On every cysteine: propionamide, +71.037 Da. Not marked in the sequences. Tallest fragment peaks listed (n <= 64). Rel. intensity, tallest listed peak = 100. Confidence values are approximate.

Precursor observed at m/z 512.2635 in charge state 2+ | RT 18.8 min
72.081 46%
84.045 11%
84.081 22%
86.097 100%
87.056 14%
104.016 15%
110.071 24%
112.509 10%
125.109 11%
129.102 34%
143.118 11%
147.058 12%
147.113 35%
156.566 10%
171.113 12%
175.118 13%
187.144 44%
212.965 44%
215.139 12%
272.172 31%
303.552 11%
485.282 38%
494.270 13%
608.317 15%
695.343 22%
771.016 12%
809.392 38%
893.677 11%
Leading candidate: LTNSNATFR
Posterior probability: 0.99
Modified residues: none
Precursor mass error: -2.0 ppm
Bond coverage: 5 of 8
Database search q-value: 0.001
Protein: Rho guanine nucleotide exchange factor 16 (ARHGEF16, A0AAF6DLE6)
Protein positions: 389-397
Measured neutral mass: 1022.512 Da
Stretches of unproven order: L1-T2, A6-F8
Fragment matches: 175.12 (y1+), 494.27 (y4+), 608.32 (y5+), 695.34 (y6+), 809.39 (y7+), 215.14 (b2+), 187.14 (a2+), 86.10 (immonium L/I), 87.06 (immonium N)

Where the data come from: The biological material was derived from Bos taurus. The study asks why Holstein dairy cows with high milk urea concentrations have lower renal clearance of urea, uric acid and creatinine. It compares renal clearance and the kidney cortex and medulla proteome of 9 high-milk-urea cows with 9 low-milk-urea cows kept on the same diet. Digested with trypsin. MS used: Q Exactive HF.